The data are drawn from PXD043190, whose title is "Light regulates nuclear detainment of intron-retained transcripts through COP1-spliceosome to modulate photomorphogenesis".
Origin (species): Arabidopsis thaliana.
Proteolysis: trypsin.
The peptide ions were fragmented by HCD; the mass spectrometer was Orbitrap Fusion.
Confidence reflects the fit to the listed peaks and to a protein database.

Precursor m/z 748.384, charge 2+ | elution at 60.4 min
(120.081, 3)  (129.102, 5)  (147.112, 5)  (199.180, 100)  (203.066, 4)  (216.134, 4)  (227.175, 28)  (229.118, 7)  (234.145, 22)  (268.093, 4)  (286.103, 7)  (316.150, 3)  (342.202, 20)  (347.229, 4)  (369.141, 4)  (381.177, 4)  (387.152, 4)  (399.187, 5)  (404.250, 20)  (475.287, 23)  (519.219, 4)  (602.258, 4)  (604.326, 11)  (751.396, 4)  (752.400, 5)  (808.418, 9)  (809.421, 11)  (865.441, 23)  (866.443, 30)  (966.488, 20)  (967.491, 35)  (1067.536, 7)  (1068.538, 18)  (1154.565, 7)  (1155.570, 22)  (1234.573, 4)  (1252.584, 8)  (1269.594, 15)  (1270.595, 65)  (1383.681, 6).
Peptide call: IIDSTTGGFEAGISK [0.99]
Theoretical neutral mass: 1494.7566 Da; Intensity explained: 59%; Backbone bonds with an ion: 13 of 14; Specificity: one end was not made by the enzyme; Stretches of unproven order: none
Assigned peaks: 199.18 a2, 227.18 b2, 865.44 y9, 475.29 y5, 234.15 y2, 966.49 y10, 404.25 y4, 342.20 b3, 1269.59 y13, 604.33 y6, 808.42 y8, 1154.57 y12, 229.12 internal ID, 1067.54 y11, 129.10 y1-H2O, 147.11 y1, 203.07 internal DS, 216.13 y2-H2O, 751.40 y7, 347.23 y3, 316.15 internal IDS, 120.08 imm. F